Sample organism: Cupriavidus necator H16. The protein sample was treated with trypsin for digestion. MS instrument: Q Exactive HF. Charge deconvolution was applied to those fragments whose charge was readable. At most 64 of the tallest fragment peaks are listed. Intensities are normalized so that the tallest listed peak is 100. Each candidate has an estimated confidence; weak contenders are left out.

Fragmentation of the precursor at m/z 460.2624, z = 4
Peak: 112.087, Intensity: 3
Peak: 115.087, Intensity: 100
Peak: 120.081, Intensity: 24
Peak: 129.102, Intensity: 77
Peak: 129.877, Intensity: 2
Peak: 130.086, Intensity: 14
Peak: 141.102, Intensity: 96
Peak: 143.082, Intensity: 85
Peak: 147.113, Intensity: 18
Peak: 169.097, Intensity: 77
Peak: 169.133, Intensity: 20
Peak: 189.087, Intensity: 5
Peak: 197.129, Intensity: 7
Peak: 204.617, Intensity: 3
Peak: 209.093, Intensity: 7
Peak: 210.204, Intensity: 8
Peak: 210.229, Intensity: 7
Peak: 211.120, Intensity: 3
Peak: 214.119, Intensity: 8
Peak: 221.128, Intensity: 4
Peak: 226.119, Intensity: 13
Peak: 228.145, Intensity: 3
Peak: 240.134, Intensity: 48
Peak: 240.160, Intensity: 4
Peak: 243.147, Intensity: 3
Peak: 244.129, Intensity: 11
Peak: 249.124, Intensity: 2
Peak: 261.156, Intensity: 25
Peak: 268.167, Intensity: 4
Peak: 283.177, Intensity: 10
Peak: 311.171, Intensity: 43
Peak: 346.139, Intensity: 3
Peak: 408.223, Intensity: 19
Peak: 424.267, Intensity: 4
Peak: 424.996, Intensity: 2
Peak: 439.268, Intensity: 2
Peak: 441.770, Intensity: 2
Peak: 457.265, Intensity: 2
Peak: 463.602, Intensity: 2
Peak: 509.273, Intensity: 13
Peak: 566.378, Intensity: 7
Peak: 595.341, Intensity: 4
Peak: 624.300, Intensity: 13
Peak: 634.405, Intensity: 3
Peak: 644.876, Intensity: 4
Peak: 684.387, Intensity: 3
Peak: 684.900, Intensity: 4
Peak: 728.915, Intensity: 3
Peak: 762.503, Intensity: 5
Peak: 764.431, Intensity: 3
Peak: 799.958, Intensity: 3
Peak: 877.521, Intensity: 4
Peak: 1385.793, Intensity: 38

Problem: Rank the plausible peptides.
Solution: AAPAAAPVARPLKDTFNK
Confidence: 99%

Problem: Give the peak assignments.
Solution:
m/z 112.087: imm(R-NH3)
m/z 115.087: a(2)
m/z 120.081: imm(F)
m/z 129.102: y(1)-H2O
m/z 130.086: y(1)-NH3
m/z 141.102: internal AP-CO
m/z 143.082: b(2)
m/z 147.113: y(1)
m/z 169.097: internal AP
m/z 169.133: internal PV-CO
m/z 197.129: internal PV
m/z 204.617: y(3)^2
m/z 214.119: internal AAA
m/z 221.128: internal TF-CO
m/z 228.145: internal AR
m/z 240.134: b(3)
m/z 243.147: y(2)-H2O
m/z 244.129: y(2)-NH3
m/z 249.124: internal TF
m/z 261.156: y(2)
m/z 268.167: internal APV
m/z 283.177: a(4)
m/z 311.171: b(4)
m/z 408.223: y(3)
m/z 424.267: internal PVAR
m/z 509.273: y(4)
m/z 595.341: y(10)^2
m/z 624.300: y(5)
m/z 634.405: internal PVARPL
m/z 644.876: y(11)^2
m/z 684.387: y(12)-H2O^2
m/z 728.915: y(13)^2
m/z 764.431: y(14)^2
m/z 799.958: y(15)^2
m/z 1385.793: y(12)

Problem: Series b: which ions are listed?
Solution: b2, b3 and b4.

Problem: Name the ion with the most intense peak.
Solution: The signal at m/z 115.087 is annotated a(2): the first 2 residues (AA), charge 1+, minus CO.

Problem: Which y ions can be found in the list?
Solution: y1, y2, y3, y4, y5, y10, y11, y12, y13, y14 and y15.